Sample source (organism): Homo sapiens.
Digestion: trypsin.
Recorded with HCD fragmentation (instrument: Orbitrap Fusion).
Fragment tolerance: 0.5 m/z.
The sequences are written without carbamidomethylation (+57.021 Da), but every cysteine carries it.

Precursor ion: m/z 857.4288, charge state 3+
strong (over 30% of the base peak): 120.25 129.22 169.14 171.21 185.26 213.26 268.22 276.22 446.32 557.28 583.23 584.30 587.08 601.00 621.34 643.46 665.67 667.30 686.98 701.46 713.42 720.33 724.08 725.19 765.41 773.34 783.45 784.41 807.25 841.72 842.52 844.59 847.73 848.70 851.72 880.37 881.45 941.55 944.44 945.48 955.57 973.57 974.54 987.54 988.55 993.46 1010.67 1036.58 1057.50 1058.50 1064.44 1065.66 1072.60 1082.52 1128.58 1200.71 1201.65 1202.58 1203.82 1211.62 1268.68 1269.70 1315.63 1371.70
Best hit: VLFKPGTTEVQELALCYGGM(ox)ANR
Estimated confidence: very high
Other contenders: n/a
Mass error: -0.9 ppm | Share of listed intensity explained: 36% | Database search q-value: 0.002 | Precursor neutral mass: 2569.265 Da | Order taken from the database: V1-L2, F3-P5, G6-T8, G18-R23
Assigned peaks: Imm-F = 120.25; a2 = 185.26; b2 = 213.26; b11^2 = 601.00; y6 = 621.34; b12^2 = 665.67; y7 = 784.41; b8 = 844.59; parent-H2O^3 = 851.72; y8 = 944.44; y8 iso1 = 945.48; b9-H2O = 955.57; b9 = 973.57; y18^2 = 993.46; y9 = 1057.50; y9 iso1 = 1058.50; b10 = 1072.60; y10 = 1128.58; b11 = 1200.71